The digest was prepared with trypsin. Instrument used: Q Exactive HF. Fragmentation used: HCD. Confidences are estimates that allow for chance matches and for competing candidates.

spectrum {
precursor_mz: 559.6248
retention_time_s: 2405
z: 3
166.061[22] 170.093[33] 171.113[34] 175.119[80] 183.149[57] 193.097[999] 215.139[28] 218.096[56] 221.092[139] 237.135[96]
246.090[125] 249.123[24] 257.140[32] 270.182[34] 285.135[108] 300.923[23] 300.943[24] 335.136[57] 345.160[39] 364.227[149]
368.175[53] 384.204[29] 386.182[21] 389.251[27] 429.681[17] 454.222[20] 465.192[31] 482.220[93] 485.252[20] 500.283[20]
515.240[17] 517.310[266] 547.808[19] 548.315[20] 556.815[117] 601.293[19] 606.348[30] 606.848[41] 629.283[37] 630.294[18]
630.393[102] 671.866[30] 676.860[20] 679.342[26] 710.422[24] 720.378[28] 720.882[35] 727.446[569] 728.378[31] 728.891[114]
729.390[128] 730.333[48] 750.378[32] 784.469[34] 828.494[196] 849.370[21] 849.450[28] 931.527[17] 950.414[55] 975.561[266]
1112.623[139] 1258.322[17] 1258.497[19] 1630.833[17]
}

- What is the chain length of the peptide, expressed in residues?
  Number of residues: 13.

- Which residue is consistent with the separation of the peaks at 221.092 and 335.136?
  The spacing of 114.044 matches asparagine (N), whose residue mass is 114.043.

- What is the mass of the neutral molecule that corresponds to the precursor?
  1675.853 Da, the result of (m/z minus 1.00728) times 3.

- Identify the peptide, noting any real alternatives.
  1. GYNMVHFTPLQK[hydroxyisobutyryl]R | probable

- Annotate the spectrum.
  a2 (193.097) | y5 (727.446) | y3 (517.310) | y7 (975.561) | y6 (828.494) | y5^2+ (364.227) | y8 (1112.623) | b2 (221.092) | y11^2+ iso1 (729.390) | internal NM (246.090) | y8^2+ (556.815) | y11^2+ (728.891) | internal HF (285.135) | y4 (630.393) | internal VH (237.135) | internal NMVH (482.220) | y1 (175.119) | b3 (335.136) | internal NM-CO (218.096) | b8 (950.414) | internal MVH (368.175) | y9^2+ iso1 (606.848) | internal NMV (345.160) | y11-NH3^2+ iso1 (720.882) | internal HF-CO (257.140) | y10^2+ (671.866) | y9^2+ (606.348) | internal VHF (384.204) | y11-NH3^2+ (720.378) | y2 (389.251) | internal FT (249.123) | y5-NH3 (710.422) | internal HFT (386.182) | b7 (849.370) | y3-NH3 (500.283) | internal VHFT (485.252) | y8-H2O^2+ iso1 (548.315) | y8-H2O^2+ (547.808) | internal MVHF (515.240)

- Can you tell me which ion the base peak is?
  Ion a2 is the peak at m/z 193.097: the first 2 residues (GY), charge 1+, minus CO.

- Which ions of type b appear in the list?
  b2, b3, b7 and b8.